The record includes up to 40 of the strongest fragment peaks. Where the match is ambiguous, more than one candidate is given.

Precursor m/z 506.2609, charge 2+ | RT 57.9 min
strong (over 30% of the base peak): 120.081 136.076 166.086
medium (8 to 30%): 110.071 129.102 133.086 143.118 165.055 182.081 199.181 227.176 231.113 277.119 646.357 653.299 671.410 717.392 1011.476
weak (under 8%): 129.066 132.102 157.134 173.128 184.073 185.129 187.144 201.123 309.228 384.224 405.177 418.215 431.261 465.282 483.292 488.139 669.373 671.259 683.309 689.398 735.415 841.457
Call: LLNTFQEF [doubtful] / KLAEFGAEF [doubtful]
The fragments do not clearly separate these candidates.
Observed mass: 1010.507 Da
Ions assigned for the leading candidate:
mz,ion
166.086,y1
227.176,b2
717.392,b6
277.119,y2-H2O
405.177,y3-H2O
653.299,y5-H2O
199.181,a2
689.398,a6
120.081,F immonium

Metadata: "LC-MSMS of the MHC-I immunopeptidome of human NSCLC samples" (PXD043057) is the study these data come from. Taxonomy: Homo sapiens. Experimental condition: material: lung tumor tissue; clinical group: non-small cell lung carcinoma; extract: MHC class I immunoprecipitation (W6/32), eluted peptides. Measurement was carried out with no protease digestion. Instrument | orbitrap.